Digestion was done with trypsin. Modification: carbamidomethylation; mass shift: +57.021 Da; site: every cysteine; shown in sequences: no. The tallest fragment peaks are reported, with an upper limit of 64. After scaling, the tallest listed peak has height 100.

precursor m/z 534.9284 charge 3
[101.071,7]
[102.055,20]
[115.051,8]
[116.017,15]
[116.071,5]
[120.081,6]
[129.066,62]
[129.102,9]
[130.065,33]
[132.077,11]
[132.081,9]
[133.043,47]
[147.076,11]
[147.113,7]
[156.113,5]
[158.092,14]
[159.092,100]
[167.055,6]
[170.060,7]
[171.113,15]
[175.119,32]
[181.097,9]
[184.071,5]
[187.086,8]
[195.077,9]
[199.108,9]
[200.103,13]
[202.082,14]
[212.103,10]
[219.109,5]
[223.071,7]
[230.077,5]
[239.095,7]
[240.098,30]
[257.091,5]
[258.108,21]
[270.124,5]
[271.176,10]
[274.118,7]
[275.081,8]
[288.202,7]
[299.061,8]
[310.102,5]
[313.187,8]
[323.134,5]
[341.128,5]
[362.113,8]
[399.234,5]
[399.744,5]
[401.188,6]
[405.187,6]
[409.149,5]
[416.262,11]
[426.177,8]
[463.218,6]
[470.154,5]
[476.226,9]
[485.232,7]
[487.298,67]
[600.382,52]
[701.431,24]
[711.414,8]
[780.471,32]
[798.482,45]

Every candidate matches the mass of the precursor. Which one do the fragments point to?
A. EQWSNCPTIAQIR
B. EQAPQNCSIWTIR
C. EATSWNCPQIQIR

A - EQWSNCPTIAQIR.

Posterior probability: 99%
Marked peaks: 101.071 -> immonium Q, 102.055 -> a1, 133.043 -> immonium C(cam), 158.092 -> y1-NH3, 159.092 -> immonium W, 171.113 -> PT-CO internal, 175.119 -> y1, 181.097 -> PT-H2O internal, 184.071 -> SN-H2O internal, 199.108 -> PT internal, 200.103 -> AQ internal, 202.082 -> SN internal, 240.098 -> b2-H2O, 258.108 -> b2, 271.176 -> y2-NH3, 274.118 -> WS internal, 275.081 -> NC internal, 288.202 -> y2, 313.187 -> IAQ internal, 362.113 -> SNC internal, 399.234 -> y3-NH3, 399.744 -> y7 2+, 416.262 -> y3, 426.177 -> b3-H2O, 487.298 -> y4, 600.382 -> y5, 701.431 -> y6, 780.471 -> y7-H2O, 798.482 -> y7